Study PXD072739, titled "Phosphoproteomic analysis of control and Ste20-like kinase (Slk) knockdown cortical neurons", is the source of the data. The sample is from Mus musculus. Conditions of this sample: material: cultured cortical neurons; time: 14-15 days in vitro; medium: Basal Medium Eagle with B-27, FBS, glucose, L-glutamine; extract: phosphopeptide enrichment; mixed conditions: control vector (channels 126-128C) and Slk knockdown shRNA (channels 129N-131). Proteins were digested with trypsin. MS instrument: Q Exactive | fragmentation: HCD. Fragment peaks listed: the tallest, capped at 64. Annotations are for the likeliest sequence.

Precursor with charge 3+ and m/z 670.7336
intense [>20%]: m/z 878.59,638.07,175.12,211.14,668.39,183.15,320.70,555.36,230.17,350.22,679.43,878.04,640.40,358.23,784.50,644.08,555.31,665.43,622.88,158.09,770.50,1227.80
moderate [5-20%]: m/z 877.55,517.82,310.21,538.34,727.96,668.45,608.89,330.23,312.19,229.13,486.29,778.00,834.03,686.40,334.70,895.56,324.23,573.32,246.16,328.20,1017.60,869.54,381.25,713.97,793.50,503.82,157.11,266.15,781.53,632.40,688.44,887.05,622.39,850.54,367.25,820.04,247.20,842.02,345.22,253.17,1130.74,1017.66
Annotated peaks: 157.11: y1-H2O; 158.09: y1-NH3; 175.12: y1; 183.15: int LP-CO; 211.14: int LP; 229.13: y2-NH3; 230.17: intact tag; 246.16: y2; 310.21: int PLV; 324.23: int LPL; 328.20: y3-NH3; 330.23: a1; 345.22: y3; 358.23: b1; 367.25: int PLR; 381.25: int PLVA; 486.29: b2; 517.82: b7-H3PO4 2+; 538.34: y5-NH3; 555.31: b3-H3PO4; 555.36: y5; 638.07: precursor-H3PO4 3+; 668.39: b4-H3PO4; 668.45: y6; 679.43: b10-H3PO4 2+; 713.97: y13-H3PO4 2+; 727.96: b11-H3PO4 2+; 778.00: y14-H3PO4 2+; 781.53: y7; 784.50: b12-H3PO4 2+; 834.03: b13-H3PO4 2+; 878.59: y8; 1017.66: y9-NH3; 1130.74: y10-NH3; 1227.80: y11-NH3
Leading candidate: (+229.16)-QQS(+79.97)LPLRPIIPLVAR
Est. probability: 99%
Theoretical neutral mass: 2009.1754 Da; Share of listed intensity explained: 68%; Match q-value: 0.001; Protein match: TBC1 domain family, member 22B (Tbc1d22b, Q80VE5); Location: 152-166; Organism: Mus musculus; Measured neutral mass: 2009.179 Da